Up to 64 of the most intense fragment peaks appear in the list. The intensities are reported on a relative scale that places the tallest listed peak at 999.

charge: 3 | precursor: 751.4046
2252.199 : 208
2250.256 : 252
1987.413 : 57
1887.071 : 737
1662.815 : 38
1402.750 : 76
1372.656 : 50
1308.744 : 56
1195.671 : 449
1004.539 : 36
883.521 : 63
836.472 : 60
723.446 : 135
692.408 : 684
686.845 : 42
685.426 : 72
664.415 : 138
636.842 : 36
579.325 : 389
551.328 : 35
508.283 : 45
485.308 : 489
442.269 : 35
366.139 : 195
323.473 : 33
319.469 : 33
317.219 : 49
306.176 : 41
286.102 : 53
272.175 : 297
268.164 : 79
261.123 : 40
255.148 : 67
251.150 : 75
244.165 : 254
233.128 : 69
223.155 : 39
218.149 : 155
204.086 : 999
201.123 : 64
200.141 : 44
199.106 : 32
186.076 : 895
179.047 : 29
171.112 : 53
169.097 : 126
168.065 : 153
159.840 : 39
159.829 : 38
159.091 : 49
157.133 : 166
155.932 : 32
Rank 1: ALGSLHLPTNPTSLPAVAK with O-linked sugar of composition HexNAc1Hex1 (+365.132 Da); the site is not settled
Match confidence: good
Observed mass: 2251.192 Da
What each peak is: {"a2": 157.13, "oxonium HexNAc-2H2O": 168.07, "internal PA": 169.10, "internal LG": 171.11, "oxonium HexNAc-H2O": 186.08, "internal PT": 199.11, "y2-17": 201.12, "oxonium HexNAc": 204.09, "y2": 218.15, "internal LH-28": 223.16, "internal LH": 251.15, "internal PAV": 268.16, "y3": 317.22, "oxonium HexHexNAc": 366.14, "b5": 442.27, "y5": 485.31, "a6": 551.33, "b6": 579.33, "b13-17^2+": 636.84, "a7": 664.42, "y7": 685.43, "b7": 692.41, "y9": 883.52, "b10": 1004.54, "y12": 1195.67, "y13": 1308.74, "b14": 1402.75, "Y0": 1887.07, "p": 2252.20}

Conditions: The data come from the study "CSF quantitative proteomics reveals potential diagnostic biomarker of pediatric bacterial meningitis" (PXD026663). This sample is of Homo sapiens origin. Sample details: material: cerebrospinal fluid. Digestion: trypsin. Tandem mass spectra were obtained on Q Exactive. Charge deconvolution was applied to those fragments whose charge was readable.